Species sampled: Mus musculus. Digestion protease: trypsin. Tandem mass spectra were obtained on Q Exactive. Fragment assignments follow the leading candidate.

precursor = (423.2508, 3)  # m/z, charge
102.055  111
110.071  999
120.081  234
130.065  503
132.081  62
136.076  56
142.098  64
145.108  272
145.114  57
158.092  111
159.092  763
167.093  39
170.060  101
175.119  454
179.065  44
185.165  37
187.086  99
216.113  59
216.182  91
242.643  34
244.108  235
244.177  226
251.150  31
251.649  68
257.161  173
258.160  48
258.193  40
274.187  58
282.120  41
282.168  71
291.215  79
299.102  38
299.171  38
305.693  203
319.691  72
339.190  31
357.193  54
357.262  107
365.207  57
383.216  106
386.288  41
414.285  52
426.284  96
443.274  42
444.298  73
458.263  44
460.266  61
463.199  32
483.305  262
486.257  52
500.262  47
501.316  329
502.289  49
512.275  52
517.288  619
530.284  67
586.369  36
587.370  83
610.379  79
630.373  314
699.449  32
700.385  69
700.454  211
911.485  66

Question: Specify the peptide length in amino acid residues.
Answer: It has 10 residues.

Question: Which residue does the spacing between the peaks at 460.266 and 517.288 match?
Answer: Peak-to-peak difference 57.022; matches glycine (G), residue mass 57.021.

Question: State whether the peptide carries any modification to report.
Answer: Yes, as follows: an iTRAQ 4-plex tag on the N-terminus.

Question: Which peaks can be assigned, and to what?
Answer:
| m/z | ion |
|---|---|
| 175.119 | y1 |
| 274.187 | y2 |
| 460.266 | y3 |
| 517.288 | y4 |
| 630.373 | y5 |
| 911.485 | y8 |
| 244.177 | b1 |
| 357.262 | b2 |
| 444.298 | b3 |
| 501.316 | b4 |
| 319.691 | b5^2 |
| 158.092 | y1-NH3 |
| 257.161 | y2-NH3 |
| 500.262 | y4-NH3 |
| 426.284 | b3-H2O |
| 483.305 | b4-H2O |
| 216.182 | a1 |
| 216.113 | internal-GW-CO |
| 244.108 | internal-GW |
| 251.150 | internal-HL |
| 282.120 | internal-SGH |
| 357.193 | internal-LGW |
| 110.071 | H immonium |
| 159.092 | W immonium |
| 145.108 | cleaved tag |

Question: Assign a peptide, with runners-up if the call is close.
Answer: [iTRAQ4plex]-VISGHLGWVR (confident, 99%)

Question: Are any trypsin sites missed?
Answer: Missed sites: 0.

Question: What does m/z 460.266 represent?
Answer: m/z 460.266: y3, the last 3 residues (WVR), charge 1+.

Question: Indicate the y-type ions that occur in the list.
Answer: y1, y2, y3, y4, y5 and y8.

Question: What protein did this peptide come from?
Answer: Pleiotropic regulator 1 (Plrg1, Q922V4), residues 198 to 207.